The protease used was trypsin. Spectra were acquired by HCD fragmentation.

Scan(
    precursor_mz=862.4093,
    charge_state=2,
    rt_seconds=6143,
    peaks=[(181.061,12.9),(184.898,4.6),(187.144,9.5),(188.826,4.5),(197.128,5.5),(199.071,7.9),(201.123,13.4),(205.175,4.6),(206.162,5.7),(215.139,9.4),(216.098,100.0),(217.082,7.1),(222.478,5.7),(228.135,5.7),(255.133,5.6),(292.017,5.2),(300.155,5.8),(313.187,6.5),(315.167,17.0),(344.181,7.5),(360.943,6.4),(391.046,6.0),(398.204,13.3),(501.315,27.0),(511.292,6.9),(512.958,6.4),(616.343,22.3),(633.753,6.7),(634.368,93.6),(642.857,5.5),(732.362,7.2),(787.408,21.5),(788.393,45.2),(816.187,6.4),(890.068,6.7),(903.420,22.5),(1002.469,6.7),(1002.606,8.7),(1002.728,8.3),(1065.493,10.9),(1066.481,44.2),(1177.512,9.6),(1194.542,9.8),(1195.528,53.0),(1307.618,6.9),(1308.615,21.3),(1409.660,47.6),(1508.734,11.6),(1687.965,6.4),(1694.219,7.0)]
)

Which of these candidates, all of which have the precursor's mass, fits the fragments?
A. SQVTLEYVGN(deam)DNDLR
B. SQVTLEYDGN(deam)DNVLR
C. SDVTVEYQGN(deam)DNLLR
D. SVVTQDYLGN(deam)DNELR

The answer is SQVTLEYDGN(deam)DNVLR, option B. Matched b and y ion counts: 8 for A, 11 for B, 0 for C and 0 for D.

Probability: 98%
Peak assignments:
| m/z | ion |
|---|---|
| 501.315 | y4 |
| 616.343 | y5 |
| 788.393 | y7 |
| 903.420 | y8 |
| 1066.481 | y9 |
| 1195.528 | y10 |
| 1308.615 | y11 |
| 1409.660 | y12 |
| 1508.734 | y13 |
| 216.098 | b2 |
| 315.167 | b3 |
| 1177.512 | y10-H2O |
| 199.071 | b2-NH3 |
| 398.204 | b4-H2O |
| 511.292 | b5-H2O |
| 187.144 | internal TL-CO |
| 197.128 | internal TL-H2O |
| 201.123 | internal VT |
| 215.139 | internal TL |
| 228.135 | internal QV |
| 344.181 | internal TLE |